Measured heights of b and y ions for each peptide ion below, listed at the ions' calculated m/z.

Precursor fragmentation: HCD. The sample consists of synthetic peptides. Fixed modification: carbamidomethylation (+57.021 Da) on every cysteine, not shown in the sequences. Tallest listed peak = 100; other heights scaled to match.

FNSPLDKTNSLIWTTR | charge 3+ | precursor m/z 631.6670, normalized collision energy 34
```text
175.119 : 12 <y1>
262.119 : 49 <b2>
276.167 : 6 <y2>
282.150 : 3 <y4(2+)>
338.692 : 1 <y5(2+)>
349.151 : 13 <b3>
377.214 : 28 <y3>
509.254 : 2 <b9(2+)>
552.770 : 1 <b10(2+)>
559.287 : 4 <b5>
563.294 : 100 <y4>
610.343 : 8 <y10(2+)>
667.857 : 10 <y11(2+)>
674.314 : 1 <b6>
676.378 : 67 <y5>
724.399 : 7 <y12(2+)>
772.925 : 36 <y13(2+)>
789.462 : 13 <y6>
816.441 : 26 <y14(2+)>
873.463 : 4 <y15(2+)>
876.494 : 14 <y7>
903.457 : 3 <b8>
990.537 : 21 <y8>
1091.584 : 31 <y9>
1104.532 : 3 <b10>
1217.616 : 1 <b11>
1219.679 : 11 <y10>
1334.706 : 12 <y11>
1447.790 : 4 <y12>
```

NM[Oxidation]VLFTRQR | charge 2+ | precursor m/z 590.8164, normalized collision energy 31
```text
175.119 : 82 <y1>
262.086 : 100 <b2>
303.178 : 28 <y2>
361.154 : 52 <b3>
410.743 : 13 <y6(2+)>
459.279 : 15 <y3>
460.277 : 39 <y7(2+)>
474.238 : 14 <b4>
533.795 : 5 <y8(2+)>
560.326 : 16 <y4>
707.395 : 36 <y5>
820.479 : 44 <y6>
878.455 : 5 <b7>
919.547 : 22 <y7>
1006.514 : 20 <b8>
```

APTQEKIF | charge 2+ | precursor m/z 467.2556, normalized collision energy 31
```text
166.086 : 74 <y1>
169.097 : 42 <b2>
270.145 : 7 <b3>
279.170 : 15 <y2>
398.203 : 10 <b4>
407.265 : 16 <y3>
431.737 : 100 <y7(2+)>
527.246 : 20 <b5>
536.308 : 24 <y4>
655.341 : 25 <b6>
664.366 : 20 <y5>
765.414 : 55 <y6>
768.425 : 12 <b7>
862.467 : 8 <y7>
```

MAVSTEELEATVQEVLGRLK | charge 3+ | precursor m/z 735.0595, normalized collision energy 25
```text
147.113 : 1 <y1>
203.085 : 33 <b2>
260.197 : 2 <y2>
302.153 : 11 <b3>
389.185 : 3 <b4>
473.319 : 3 <y4>
586.404 : 2 <y5>
607.367 : 2 <y11(2+)>
671.888 : 4 <y12(2+)>
685.472 : 1 <y6>
728.430 : 7 <y13(2+)>
792.951 : 13 <y14(2+)>
857.473 : 17 <y15(2+)>
907.997 : 26 <y16(2+)>
942.573 : 1 <y8>
951.513 : 100 <y17(2+)>
1001.047 : 59 <y18(2+)>
1036.565 : 23 <y19(2+)>
1213.726 : 1 <y11>
```

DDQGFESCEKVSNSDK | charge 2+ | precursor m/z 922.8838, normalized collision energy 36
```text
147.113 : 27 <y1>
231.061 : 33 <b2>
262.140 : 29 <y2>
349.172 : 34 <y3>
416.141 : 60 <b4>
463.215 : 23 <y4>
550.247 : 100 <y5>
563.210 : 7 <b5>
577.261 : 10 <y10(2+)>
641.783 : 9 <y11(2+)>
649.315 : 59 <y6>
715.317 : 27 <y12(2+)>
743.828 : 6 <y13(2+)>
777.410 : 31 <y7>
906.453 : 10 <y8>
1066.483 : 22 <y9>
1153.515 : 60 <y10>
1282.558 : 35 <y11>
1486.648 : 9 <y13>
```

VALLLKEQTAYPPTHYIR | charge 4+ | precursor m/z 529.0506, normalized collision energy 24
```text
171.113 : 47 <b2>
284.197 : 17 <b3>
393.716 : 3 <y6(2+)>
397.281 : 4 <b4>
442.243 : 81 <y7(2+)>
451.266 : 3 <y3>
523.775 : 13 <y8(2+)>
535.279 : 12 <y13(3+)>
559.293 : 4 <y9(2+)>
572.974 : 47 <y14(3+)>
609.817 : 5 <y10(2+)>
610.668 : 52 <y15(3+)>
648.363 : 100 <y16(3+)>
672.042 : 44 <y17(3+)>
673.846 : 1 <y11(2+)>
689.373 : 1 <y5>
738.367 : 6 <y12(2+)>
786.426 : 17 <y6>
802.415 : 6 <y13(2+)>
858.957 : 5 <y14(2+)>
883.478 : 32 <y7>
915.499 : 1 <y15(2+)>
1046.542 : 3 <y8>
```

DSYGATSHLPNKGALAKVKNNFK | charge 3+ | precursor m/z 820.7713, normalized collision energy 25
```text
147.113 : 14 <y1>
203.066 : 6 <b2>
294.181 : 7 <y2>
423.151 : 16 <b4>
494.188 : 11 <b5>
522.267 : 13 <y4>
531.327 : 10 <y9(2+)>
595.236 : 6 <b6>
595.356 : 19 <y11(2+)>
650.362 : 12 <y5>
659.404 : 8 <y12(2+)>
664.815 : 5 <b13(2+)>
700.334 : 15 <b14(2+)>
749.430 : 29 <y6>
756.876 : 20 <b15(2+)>
764.952 : 100 <y14(2+)>
792.394 : 18 <b16(2+)>
819.327 : 19 <b8>
856.442 : 28 <b17(2+)>
877.525 : 23 <y7>
890.023 : 34 <y16(2+)>
905.976 : 18 <b18(2+)>
932.411 : 39 <b9>
933.539 : 38 <y17(2+)>
948.562 : 20 <y8>
970.023 : 9 <b19(2+)>
984.063 : 59 <y18(2+)>
1019.581 : 15 <y19(2+)>
1048.092 : 43 <y20(2+)>
1061.647 : 11 <y9>
1084.066 : 8 <b21(2+)>
1129.624 : 6 <y21(2+)>
1157.601 : 12 <b22(2+)>
```

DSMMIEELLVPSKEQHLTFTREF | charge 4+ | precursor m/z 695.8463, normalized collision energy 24
```text
166.086 : 12 <y1>
203.066 : 20 <b2>
334.107 : 22 <b3>
465.147 : 18 <b4>
525.772 : 1 <y8(2+)>
540.611 : 14 <y13(3+)>
573.634 : 8 <y14(3+)>
578.231 : 5 <b5>
589.801 : 3 <y9(2+)>
611.328 : 1 <y15(3+)>
649.023 : 4 <y16(3+)>
692.037 : 14 <y17(3+)>
735.051 : 55 <y18(3+)>
772.746 : 95 <y19(3+)>
800.394 : 9 <y6>
810.412 : 70 <y13(2+)>
816.426 : 100 <y20(3+)>
859.947 : 14 <y14(2+)>
860.106 : 50 <y21(3+)>
889.117 : 4 <y22(3+)>
913.478 : 3 <y7>
916.489 : 14 <y15(2+)>
973.031 : 3 <y16(2+)>
1037.552 : 5 <y17(2+)>
1102.073 : 4 <y18(2+)>
1158.615 : 1 <y19(2+)>
```

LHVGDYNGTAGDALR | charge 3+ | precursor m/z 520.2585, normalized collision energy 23
```text
175.119 : 2 <y1>
251.150 : 22 <b2>
301.666 : 15 <y6(2+)>
350.219 : 10 <b3>
352.190 : 8 <y7(2+)>
359.240 : 10 <y3>
380.701 : 2 <y8(2+)>
400.190 : 10 <b7(2+)>
428.701 : 12 <b8(2+)>
474.267 : 15 <y4>
479.225 : 18 <b9(2+)>
514.743 : 5 <b10(2+)>
522.267 : 10 <b5>
531.289 : 100 <y5>
602.326 : 90 <y6>
685.330 : 15 <b6>
703.373 : 12 <y7>
760.395 : 12 <y8>
799.373 : 12 <b7>
856.395 : 20 <b8>
957.442 : 8 <b9>
```

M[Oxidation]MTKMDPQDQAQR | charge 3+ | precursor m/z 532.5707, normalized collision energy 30
```text
175.119 : 21 <y1>
279.083 : 19 <b2>
303.178 : 11 <y2>
374.215 : 34 <y3>
377.650 : 10 <b6(2+)>
380.131 : 5 <b3>
421.709 : 73 <y7(2+)>
426.177 : 6 <b7(2+)>
490.206 : 5 <b8(2+)>
502.273 : 51 <y4>
547.719 : 2 <b9(2+)>
608.791 : 8 <y10(2+)>
617.300 : 100 <y5>
639.266 : 6 <b5>
659.314 : 21 <y11(2+)>
724.835 : 6 <y12(2+)>
745.359 : 17 <y6>
754.293 : 48 <b6>
842.411 : 38 <y7>
851.346 : 2 <b7>
957.438 : 9 <y8>
1088.479 : 8 <y9>
```